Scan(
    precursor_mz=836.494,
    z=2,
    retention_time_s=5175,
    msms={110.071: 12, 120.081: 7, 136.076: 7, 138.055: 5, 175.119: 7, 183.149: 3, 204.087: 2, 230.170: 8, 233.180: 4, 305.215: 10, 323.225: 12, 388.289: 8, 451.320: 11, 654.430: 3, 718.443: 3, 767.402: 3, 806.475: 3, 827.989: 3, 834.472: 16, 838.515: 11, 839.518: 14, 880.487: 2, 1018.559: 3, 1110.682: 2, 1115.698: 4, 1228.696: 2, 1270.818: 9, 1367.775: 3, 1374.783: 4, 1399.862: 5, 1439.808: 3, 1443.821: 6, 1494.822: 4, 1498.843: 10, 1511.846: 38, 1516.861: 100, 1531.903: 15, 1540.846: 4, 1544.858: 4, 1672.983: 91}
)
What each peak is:
ion	m/z
y(1)	175.119
y(6)	654.430
y(8)	838.515
y(9)	1270.818
y(10)	1399.862
b(4)	834.472
b(6)	1018.559
b(8)	1228.696
a(4)	806.475
tag ion	305.215
Peptide candidates:
1) (+42.01)-VMEK(+304.21)PSPLLVGR [0.90]
Modifications: acetylation on the N-terminus and a TMTpro tag on K4 | Monoisotopic mass: 1670.9714 Da | Share of listed intensity explained: 15% | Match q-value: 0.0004 | Observed mass: 1670.973 Da

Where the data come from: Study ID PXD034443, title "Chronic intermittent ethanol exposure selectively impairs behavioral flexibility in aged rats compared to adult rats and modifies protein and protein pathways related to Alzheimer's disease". Derived from Rattus norvegicus. Experimental condition: material: hippocampus; time: young adult (8 weeks old at start); tmt mix: ethanol gavage and water gavage rats; fraction: 7. The proteins had been digested by trypsin. MS used: Q Exactive HF.